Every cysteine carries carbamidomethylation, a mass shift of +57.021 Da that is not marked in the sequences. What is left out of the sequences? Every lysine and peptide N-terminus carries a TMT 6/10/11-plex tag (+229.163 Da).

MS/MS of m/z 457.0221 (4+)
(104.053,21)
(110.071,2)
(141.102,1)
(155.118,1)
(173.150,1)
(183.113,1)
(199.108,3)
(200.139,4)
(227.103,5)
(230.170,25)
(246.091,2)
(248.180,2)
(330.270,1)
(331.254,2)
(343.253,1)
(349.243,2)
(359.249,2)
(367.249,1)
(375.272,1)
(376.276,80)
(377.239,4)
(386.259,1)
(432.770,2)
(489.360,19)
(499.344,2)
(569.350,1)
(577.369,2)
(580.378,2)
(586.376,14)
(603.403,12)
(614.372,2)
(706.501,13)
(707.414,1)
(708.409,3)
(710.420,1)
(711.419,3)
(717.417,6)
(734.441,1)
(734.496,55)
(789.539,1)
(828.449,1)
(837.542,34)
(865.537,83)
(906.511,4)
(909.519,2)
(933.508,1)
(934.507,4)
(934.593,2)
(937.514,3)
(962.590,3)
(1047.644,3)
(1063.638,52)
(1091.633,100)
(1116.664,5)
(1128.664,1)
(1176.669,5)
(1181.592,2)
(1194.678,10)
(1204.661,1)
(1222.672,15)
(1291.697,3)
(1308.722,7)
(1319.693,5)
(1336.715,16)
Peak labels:
y1 +K 376.28
y2 +I 489.36
y3 +N 603.40
y4 +M 734.44
b1 +F 377.24
b2 +K 734.50
b3 +M 865.54
b4 +P 962.59
b5 +E 1091.63
b6 +M 1222.67
b7 +N 1336.72
y1-NH3 359.25
y3-NH3 586.38
y4-NH3 717.42
b6-H2O 1204.66
b7-NH3 1319.69
a1 349.24
a2 706.50
a3 837.54
a4 934.59
a5 1063.64
a6 1194.68
a7 1308.72
internal-PE-CO 199.11
internal-PE 227.10
internal-MN 246.09
immonium M 104.05
whole tag 230.17
Call: FKMPEMNIK [secure, 99%]
Bonds covered: 8 of 8 | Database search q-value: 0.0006 | Source protein: Neuroblast differentiation-associated protein AHNAK (AHNAK, Q09666) | Protein's organism: Homo sapiens | Measured neutral mass: 1824.059 Da | Order taken from the database: none

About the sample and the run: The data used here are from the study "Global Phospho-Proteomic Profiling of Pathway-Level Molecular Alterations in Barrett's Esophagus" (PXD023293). Sample organism: Homo sapiens. Sample details: material: esophageal biopsy; multiplexed: Barrett's esophagus, paired adjacent normal and non-Barrett's control biopsies. Proteolytic enzyme: trypsin. The instrument was Q Exactive HF-X. Multiply charged fragments may be listed at their singly charged m/z, since the data were charge-deconvoluted.